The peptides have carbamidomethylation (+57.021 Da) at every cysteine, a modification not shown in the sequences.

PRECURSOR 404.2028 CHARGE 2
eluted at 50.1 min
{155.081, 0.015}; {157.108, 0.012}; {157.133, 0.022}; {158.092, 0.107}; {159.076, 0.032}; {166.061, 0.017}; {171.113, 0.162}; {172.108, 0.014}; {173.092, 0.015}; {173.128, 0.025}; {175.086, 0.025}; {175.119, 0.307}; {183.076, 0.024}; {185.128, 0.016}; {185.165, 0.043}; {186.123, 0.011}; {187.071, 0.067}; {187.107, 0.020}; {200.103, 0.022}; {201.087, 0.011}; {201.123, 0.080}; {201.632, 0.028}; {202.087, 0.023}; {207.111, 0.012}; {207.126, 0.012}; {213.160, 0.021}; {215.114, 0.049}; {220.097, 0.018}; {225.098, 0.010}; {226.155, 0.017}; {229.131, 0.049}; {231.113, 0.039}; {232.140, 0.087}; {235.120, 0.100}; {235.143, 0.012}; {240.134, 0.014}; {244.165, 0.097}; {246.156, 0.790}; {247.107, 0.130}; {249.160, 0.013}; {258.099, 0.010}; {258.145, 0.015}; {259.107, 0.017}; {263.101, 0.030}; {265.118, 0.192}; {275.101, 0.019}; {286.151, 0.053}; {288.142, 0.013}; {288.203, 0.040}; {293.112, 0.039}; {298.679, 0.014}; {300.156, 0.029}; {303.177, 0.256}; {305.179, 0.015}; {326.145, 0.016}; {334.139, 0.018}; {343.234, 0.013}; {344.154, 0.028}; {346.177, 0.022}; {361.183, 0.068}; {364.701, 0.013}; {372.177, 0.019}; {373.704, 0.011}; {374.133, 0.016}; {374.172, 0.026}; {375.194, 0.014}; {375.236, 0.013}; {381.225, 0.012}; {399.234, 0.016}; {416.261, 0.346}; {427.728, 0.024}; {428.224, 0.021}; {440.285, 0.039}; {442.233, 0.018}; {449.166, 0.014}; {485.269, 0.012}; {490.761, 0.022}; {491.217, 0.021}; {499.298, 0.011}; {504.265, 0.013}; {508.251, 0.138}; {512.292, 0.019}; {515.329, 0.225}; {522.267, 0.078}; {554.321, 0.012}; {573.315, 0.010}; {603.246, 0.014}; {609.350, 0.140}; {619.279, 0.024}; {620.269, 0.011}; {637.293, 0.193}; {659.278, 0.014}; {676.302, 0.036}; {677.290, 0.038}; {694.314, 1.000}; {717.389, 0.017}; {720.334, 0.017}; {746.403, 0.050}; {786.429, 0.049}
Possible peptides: {"IGEFDAR": 0.99}
Modified residues: none
Formula: C35H54N10O12
Monoisotopic mass: 806.3923 Da
Precursor error: -1.5 ppm
Source protein: Sarcosine oxidase, alpha subunit family (SPO2345, Q5LQY7)
Protein positions: 810-816
Neutral mass: 806.391 Da
Peak identities:
- y1-18, 157.11
- y1-17, 158.09
- int(GE-28), 159.08
- b2, 171.11
- y1, 175.12
- int(GE), 187.07
- y2-17, 229.13
- y2, 246.16
- int(FD), 263.10
- b3, 300.16
- int(GEF), 334.14
- y3-17, 344.15
- y3, 361.18
- int(GEFD), 449.17
- y4, 508.25
- y5-18, 619.28
- y5-17, 620.27
- y5, 637.29
- y6-18, 676.30
- y6-17, 677.29
- y6, 694.31

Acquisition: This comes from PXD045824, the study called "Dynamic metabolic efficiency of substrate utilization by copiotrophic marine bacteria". Species listed for the study: Alteromonas macleodii and Ruegeria pomeroyi DSS-3. Sample details: strain: DSS-3; material: cells; medium: acetate. Enzymatic digestion was performed using trypsin. MS used: Orbitrap Fusion.